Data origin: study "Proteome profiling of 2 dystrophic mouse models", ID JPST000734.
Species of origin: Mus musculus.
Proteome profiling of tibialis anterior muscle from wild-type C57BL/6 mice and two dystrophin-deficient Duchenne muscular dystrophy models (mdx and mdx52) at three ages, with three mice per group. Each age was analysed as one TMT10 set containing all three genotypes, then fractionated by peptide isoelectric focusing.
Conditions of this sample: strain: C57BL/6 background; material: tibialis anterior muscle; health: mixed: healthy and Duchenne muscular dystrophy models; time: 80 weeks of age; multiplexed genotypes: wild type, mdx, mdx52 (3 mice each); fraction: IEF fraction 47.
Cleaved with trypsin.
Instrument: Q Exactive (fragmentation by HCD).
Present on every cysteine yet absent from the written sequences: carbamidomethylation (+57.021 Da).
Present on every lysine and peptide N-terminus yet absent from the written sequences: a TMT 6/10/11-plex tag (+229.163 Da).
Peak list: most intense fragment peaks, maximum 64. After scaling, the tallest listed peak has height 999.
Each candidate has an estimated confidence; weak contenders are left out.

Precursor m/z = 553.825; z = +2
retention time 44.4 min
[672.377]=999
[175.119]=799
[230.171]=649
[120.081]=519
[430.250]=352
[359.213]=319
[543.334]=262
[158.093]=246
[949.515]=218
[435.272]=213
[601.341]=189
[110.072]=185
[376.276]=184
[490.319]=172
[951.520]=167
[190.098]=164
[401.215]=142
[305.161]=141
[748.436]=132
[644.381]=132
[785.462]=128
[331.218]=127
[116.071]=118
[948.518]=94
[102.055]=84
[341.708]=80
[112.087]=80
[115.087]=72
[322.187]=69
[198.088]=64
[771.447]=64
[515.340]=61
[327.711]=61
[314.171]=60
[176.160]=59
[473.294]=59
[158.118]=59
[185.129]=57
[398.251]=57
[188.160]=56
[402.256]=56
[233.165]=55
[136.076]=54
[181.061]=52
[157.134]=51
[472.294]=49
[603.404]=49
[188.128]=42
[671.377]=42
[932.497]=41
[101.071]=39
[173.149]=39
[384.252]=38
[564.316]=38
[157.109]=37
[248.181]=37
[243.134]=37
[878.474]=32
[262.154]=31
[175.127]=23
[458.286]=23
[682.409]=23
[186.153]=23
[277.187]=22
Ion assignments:
175.119,y1 +R
322.187,y2 +F
435.272,y3 +I
564.316,y4 +E
748.436,y6 +AI
359.213,b1 +E
430.250,b2 +A
543.334,b3 +I
672.377,b4 +E
785.462,b5 +I
157.109,y1-H2O
158.093,y1-NH3
305.161,y2-NH3
331.218,a1
402.256,a2
515.340,a3
644.381,a4
157.134,internal AI-CO
185.129,internal AI
243.134,internal IE
314.171,internal AIE
102.055,E immonium
112.087,R-NH3 immonium
120.081,F immonium
230.171,cleaved tag
Candidate peptides:
- EAIEIFR [0.98]
Modifications: only the fixed ones; Chemical formula: C48[13C]4H84N11[15N]O14; Calculated monoisotopic mass: 1105.6334 Da; Explained intensity: 65%; Bonds covered: 6 of 6; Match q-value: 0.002; Organism: Mus musculus; Order not shown by the fragments: none